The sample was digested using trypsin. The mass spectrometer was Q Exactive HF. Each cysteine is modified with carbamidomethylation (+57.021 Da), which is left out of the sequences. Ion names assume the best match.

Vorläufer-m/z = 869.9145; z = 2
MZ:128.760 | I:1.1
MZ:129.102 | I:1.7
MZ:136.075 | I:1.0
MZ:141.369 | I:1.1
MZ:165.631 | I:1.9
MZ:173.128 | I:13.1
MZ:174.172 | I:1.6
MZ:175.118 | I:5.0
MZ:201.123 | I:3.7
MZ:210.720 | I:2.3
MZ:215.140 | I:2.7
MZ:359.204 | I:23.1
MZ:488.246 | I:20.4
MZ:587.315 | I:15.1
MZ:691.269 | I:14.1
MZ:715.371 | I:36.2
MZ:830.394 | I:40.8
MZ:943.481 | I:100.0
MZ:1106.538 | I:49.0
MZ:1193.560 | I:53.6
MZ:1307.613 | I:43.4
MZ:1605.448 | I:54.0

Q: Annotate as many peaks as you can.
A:
imm. Y: 136.08
a2: 173.13
y1: 175.12
b2: 201.12
y3: 359.20
y4: 488.25
y5: 587.32
y6: 715.37
y7: 830.39
y8: 943.48
y9: 1106.54
y10: 1193.56
y11: 1307.61

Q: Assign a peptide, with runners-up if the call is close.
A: {"SIGSSNSYLDQVEPSR": "almost certain, 99%"}